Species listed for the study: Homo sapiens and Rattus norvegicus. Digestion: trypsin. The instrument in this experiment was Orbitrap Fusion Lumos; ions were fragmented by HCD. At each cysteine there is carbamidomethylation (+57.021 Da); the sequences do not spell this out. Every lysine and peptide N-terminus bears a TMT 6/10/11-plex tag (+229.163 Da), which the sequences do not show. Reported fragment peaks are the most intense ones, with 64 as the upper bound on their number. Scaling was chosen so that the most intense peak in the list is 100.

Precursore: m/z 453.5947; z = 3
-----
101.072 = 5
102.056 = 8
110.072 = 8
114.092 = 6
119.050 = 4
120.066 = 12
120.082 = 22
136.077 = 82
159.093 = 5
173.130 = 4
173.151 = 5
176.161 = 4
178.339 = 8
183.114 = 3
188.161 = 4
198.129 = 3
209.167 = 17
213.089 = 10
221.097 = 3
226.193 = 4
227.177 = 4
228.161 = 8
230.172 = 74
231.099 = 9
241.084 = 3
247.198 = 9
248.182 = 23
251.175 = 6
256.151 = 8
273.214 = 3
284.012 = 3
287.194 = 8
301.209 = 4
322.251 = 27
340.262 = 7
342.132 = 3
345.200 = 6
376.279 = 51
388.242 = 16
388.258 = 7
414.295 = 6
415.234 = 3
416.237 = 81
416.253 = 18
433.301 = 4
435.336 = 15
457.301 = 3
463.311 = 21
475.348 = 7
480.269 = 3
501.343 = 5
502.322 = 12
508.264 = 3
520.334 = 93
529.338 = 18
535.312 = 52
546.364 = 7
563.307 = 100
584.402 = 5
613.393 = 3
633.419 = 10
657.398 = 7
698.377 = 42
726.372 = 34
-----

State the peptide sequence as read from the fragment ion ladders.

A neutral mass of 1357.762 Da follows from the precursor at m/z 453.5947 with charge 3+.

y series, read from the C-terminus, starting from water plus a proton (19.018):
y1 376.279: +357.261 = K(+229.16)
y2 463.311: +87.032 = S
y3 520.334: +57.023 = G
y4 633.419: +113.085 = L/I
From the last y ion to the intact peptide (MH+): 725.35 = an unresolved gap

From a start of one proton (1.007), the b ions read from the N-terminal end:
b1 287.194: +286.187 = G with the terminal +229.16
b2 416.237: +129.043 = E
b3 563.307: +147.070 = F
b4 726.372: +163.065 = Y

The sequence assigned to this spectrum is GEFYIGSK, and its computed mass is 1357.765 Da. These steps cannot tell L from I.

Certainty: 0.99
Annotated peaks: y1 +K 376.279, y2 +S 463.311, y3 +G 520.334, y4 +I 633.419, b1 +G 287.194, b2 +E 416.237, b3 +F 563.307, b4 +Y 726.372, y3-H2O 502.322, a2 388.242, a3 535.312, a4 698.377, immonium E 102.056, immonium F 120.082, immonium Y 136.077, whole tag 230.172